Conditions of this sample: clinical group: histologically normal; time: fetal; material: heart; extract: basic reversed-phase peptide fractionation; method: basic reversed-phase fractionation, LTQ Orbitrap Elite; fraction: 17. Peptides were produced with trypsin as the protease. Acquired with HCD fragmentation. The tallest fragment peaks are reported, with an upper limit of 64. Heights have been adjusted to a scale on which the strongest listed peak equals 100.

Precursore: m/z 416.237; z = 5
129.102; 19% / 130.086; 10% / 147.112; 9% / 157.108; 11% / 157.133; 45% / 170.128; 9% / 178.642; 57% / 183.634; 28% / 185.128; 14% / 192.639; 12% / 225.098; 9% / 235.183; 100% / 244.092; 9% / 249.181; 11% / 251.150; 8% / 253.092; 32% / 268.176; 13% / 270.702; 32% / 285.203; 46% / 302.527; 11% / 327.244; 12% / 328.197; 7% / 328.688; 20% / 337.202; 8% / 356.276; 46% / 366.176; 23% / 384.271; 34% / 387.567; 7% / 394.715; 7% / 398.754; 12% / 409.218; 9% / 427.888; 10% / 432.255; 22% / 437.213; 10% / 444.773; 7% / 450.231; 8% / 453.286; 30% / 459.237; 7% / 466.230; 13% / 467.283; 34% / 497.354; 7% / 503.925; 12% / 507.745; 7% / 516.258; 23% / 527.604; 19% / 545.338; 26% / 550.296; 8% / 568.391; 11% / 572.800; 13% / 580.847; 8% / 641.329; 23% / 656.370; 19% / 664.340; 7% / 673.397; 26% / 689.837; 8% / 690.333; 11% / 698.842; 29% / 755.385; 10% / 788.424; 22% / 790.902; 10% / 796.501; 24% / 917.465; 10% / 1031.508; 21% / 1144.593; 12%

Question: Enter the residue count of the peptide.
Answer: 17 amino acid residues.

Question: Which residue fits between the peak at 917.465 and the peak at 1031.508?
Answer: The two peaks differ by 114.043; this matches asparagine (N), residue mass 114.043.

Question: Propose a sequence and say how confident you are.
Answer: RKVLAIDHLNEDQLREK
Match confidence: 99%

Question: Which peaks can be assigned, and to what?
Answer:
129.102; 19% y_1-H2O+ / 130.086; 10% y_1-NH3+ / 147.112; 9% y_1+ / 157.108; 11% ? / 157.133; 45% internal LA-CO / 170.128; 9% ? / 178.642; 57% ? / 183.634; 28% b_3-H2O++ / 185.128; 14% internal LA / 192.639; 12% b_3++ / 225.098; 9% internal DH-CO / 235.183; 100% ? / 244.092; 9% internal NE / 249.181; 11% b_4++ / 251.150; 8% internal HL / 253.092; 32% internal DH / 268.176; 13% b_2-NH3+ / 270.702; 32% ? / 285.203; 46% b_2+ / 302.527; 11% ? / 327.244; 12% ? / 328.197; 7% y_5-H2O++ / 328.688; 20% y_5-NH3++ / 337.202; 8% y_5++ / 356.276; 46% a_3+ / 366.176; 23% internal IDH / 384.271; 34% b_3+ / 387.567; 7% b_10+++ / 394.715; 7% y_6++ / 398.754; 12% b_7++ / 409.218; 9% ? / 427.888; 10% y_10+++ / 432.255; 22% y_3+ / 437.213; 10% internal AIDH / 444.773; 7% ? / 450.231; 8% y_7-H2O++ / 453.286; 30% ? / 459.237; 7% y_7++ / 466.230; 13% y_11+++ / 467.283; 34% b_8++ / 497.354; 7% b_4+ / 503.925; 12% y_12+++ / 507.745; 7% y_8-NH3++ / 516.258; 23% y_8++ / 527.604; 19% y_13+++ / 545.338; 26% y_4+ / 550.296; 8% ? / 568.391; 11% b_5+ / 572.800; 13% y_9++ / 580.847; 8% b_10++ / 641.329; 23% y_10++ / 656.370; 19% y_5-NH3+ / 664.340; 7% ? / 673.397; 26% y_5+ / 689.837; 8% y_11-H2O++ / 690.333; 11% y_11-NH3++ / 698.842; 29% y_11++ / 755.385; 10% y_12++ / 788.424; 22% y_6+ / 790.902; 10% y_13++ / 796.501; 24% b_7+ / 917.465; 10% y_7+ / 1031.508; 21% y_8+ / 1144.593; 12% y_9+

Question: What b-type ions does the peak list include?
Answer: b2, b3, b4, b5, b7, b8 and b10.